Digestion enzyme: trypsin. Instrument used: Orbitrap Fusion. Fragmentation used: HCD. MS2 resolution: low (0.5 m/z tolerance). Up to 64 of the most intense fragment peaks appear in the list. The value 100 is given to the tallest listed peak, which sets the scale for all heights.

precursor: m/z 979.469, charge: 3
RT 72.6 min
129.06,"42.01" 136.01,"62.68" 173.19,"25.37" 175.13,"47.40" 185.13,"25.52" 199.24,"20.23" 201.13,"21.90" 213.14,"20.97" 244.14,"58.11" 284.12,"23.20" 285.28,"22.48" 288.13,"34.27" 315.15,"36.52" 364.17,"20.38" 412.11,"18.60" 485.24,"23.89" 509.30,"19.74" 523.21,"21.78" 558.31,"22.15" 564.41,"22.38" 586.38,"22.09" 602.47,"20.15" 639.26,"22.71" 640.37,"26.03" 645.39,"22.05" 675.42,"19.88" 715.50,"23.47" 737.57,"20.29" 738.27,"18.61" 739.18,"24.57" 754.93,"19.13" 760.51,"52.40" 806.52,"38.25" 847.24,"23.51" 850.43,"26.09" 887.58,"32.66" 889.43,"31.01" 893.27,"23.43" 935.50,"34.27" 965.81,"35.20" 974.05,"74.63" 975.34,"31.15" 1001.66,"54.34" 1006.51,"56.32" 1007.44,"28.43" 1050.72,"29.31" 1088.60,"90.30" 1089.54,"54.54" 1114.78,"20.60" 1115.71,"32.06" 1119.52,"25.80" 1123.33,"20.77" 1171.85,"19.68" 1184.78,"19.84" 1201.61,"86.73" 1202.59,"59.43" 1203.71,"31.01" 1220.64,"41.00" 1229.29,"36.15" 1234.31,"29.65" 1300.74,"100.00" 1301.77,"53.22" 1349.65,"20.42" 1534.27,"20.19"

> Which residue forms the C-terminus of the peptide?
Arginine, R.

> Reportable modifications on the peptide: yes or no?
No, none.

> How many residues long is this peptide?
The peptide is 24 residues long.

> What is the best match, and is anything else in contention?
LIRDFDEKQQEANETLAEMEEELR (near certain, 99%)

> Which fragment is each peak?
y_1 175.13
a_2 199.24
y_2 288.13
b_8++ 509.30
b_5 645.39
y_5 675.42
b_12++ 737.57
b_19+++ 754.93
b_6 760.51
y_6 806.52
b_7 889.43
y_7 935.50
b_16++ 965.81
b_17++ 1001.66
y_8 1006.51
y_8 13C 1007.44
y_9 1119.52
y_10 1220.64
y_11 1349.65

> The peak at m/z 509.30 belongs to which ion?
What appears at m/z 509.30 is b_8++, namely the first 8 residues (LIRDFDEK), charge 2+.

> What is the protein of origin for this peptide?
Vesicle transport through interaction with t-SNAREs homolog 1B (VTI1B, Q9UEU0), residues 44 to 67.

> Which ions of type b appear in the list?
b5, b6, b7, b8, b12, b16, b17 and b19.